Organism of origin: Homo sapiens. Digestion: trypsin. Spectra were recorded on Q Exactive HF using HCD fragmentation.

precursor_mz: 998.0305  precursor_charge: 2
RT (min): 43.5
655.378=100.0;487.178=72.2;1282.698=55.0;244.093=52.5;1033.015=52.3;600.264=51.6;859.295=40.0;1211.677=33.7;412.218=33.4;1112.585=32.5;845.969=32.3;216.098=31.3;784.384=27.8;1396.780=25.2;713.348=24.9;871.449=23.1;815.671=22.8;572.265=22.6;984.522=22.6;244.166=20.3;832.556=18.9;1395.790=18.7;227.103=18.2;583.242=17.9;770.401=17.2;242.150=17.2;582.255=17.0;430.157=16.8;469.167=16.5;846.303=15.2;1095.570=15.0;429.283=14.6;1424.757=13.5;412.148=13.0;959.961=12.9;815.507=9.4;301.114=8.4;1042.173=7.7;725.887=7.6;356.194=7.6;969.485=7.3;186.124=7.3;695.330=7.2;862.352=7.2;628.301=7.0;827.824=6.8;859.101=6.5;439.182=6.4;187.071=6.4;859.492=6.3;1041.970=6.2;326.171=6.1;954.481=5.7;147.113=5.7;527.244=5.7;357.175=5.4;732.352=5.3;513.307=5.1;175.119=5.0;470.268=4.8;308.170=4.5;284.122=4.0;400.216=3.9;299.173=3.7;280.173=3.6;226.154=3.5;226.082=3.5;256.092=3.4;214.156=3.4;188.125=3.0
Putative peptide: DAGE(+57.02)GLLAVQITDPEGKPK
How sure: 35%
Also possible: (+57.02)-DAGEGLLAVQITDPEGKPK 20%; D(+57.02)AGEGLLAVQITDPEGKPK 15%
These differ only in where the modification sits.
Precursor neutral mass: 1994.046 Da
Interpreted peaks, taking the likeliest candidate: 147.113 (y1), 186.124 (int(GK)), 187.071 (b2), 214.156 (int(QI-CO)), 216.098 (a3), 226.082 (b3-H2O), 226.154 (y2-H2O), 227.103 (int(PE)), 242.150 (int(QI)), 244.093 (b3), 244.166 (y2), 284.122 (int(PEG)), 299.173 (int(AVQ)), 301.114 (int(GE(+57.02)G)), 357.175 (int(E(+57.02)GL)), 412.148 (b4-H2O), 412.218 (int(PEGK)), 429.283 (y4), 430.157 (b4), 469.167 (b5-H2O), 487.178 (b5), 572.265 (a6), 582.255 (b6-H2O), 600.264 (b6), 655.378 (y6), 695.330 (b7-H2O), 713.348 (b7), 770.401 (y7), 784.384 (b8), 871.449 (y8), 1095.570 (y10-NH3), 1112.585 (y10), 1211.677 (y11), 1282.698 (y12), 1395.790 (y13)